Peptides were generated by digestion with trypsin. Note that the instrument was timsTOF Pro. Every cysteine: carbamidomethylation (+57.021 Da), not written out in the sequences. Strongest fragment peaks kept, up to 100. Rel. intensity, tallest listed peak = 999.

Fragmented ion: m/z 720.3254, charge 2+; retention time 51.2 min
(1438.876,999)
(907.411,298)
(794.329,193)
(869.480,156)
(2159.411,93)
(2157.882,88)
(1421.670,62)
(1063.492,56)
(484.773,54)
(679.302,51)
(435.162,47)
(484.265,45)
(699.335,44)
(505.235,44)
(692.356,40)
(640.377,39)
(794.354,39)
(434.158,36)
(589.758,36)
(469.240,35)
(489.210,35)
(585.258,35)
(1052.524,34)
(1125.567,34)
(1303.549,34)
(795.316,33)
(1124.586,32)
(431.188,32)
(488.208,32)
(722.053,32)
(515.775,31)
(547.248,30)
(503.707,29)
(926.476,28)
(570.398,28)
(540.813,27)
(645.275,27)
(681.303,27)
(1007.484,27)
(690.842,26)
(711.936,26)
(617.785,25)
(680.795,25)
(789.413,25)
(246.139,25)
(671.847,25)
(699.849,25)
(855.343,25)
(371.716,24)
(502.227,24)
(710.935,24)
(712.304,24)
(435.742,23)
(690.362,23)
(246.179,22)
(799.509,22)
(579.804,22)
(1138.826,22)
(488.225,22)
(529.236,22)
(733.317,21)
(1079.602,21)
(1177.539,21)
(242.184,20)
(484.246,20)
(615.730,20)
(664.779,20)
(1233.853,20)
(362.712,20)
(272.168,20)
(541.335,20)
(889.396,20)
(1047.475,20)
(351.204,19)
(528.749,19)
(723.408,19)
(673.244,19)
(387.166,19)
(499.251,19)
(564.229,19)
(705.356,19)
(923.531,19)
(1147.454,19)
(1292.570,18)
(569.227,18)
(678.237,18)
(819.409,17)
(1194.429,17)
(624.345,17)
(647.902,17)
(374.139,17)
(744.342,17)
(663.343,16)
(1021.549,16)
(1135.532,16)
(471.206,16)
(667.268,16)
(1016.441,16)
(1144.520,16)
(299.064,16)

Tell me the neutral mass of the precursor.
The expression (m/z − 1.00728) × 2 evaluates to 1438.636 Da.

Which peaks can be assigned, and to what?
272.168 is y2 +PR, 679.302 is y5 +EDY, 794.329 is y6 +D, 907.411 is y7 +L, 1063.492 is y9 +GV, 1177.539 is y10 +N, 1292.570 is y11 +D, 434.158 is b4, 889.396 is y7-H2O

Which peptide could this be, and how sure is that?
FDNGVLDEDYPR - confident

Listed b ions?
b4.

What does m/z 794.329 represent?
You are looking at y6 at m/z 794.329, which corresponds to the last 6 residues (DEDYPR), charge 1+.